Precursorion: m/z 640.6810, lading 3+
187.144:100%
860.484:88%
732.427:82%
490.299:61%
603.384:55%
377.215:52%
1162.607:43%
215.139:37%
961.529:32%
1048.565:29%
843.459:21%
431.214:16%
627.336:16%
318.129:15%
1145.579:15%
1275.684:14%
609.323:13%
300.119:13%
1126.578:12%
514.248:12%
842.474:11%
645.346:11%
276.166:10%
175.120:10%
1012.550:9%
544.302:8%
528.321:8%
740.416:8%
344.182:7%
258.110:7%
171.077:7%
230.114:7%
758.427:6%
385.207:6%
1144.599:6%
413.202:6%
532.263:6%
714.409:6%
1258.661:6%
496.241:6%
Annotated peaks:
175.120: y1
276.166: y2
377.215: y3
490.299: y4
603.384: y5
732.427: y6
860.484: y7
961.529: y8
1048.565: y9
1162.607: y10
1275.684: y11
215.139: b2
532.263: b5
645.346: b6
758.427: b7
714.409: y6-H2O
842.474: y7-H2O
843.459: y7-NH3
1144.599: y10-H2O
1145.579: y10-NH3
1258.661: y11-NH3
385.207: b4-H2O
514.248: b5-H2O
627.336: b6-H2O
740.416: b7-H2O
187.144: a2
230.114: int. TQ
258.110: int. QE
300.119: int. STE-H2O
318.129: int. STE
344.182: int. TEL
431.214: int. LSTE
Peptide candidates: {"TLSTELLNSTQELLTTR": "99%"}
PTMs: none
Molecular formula: C81H142N22O31
Precursor error: +0.0 ppm
Share of listed intensity explained: 92%
Bonds covered: 13 of 16
Observed mass: 1919.021 Da
Order not shown by the fragments: T1-L2, S3-E5

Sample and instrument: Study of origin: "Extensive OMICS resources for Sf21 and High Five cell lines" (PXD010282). The study's record names Spodoptera frugiperda and Trichoplusia ni. Sample conditions: strain: High Five; material: cells; extract: tryptic peptides, high pH reversed-phase prefractionated; method: MaxQuant Andromeda peak list, HCD FTMS. For digestion, trypsin was used. The peak lists were processed by MaxQuant, which moves fragments of known charge to their 1+ m/z.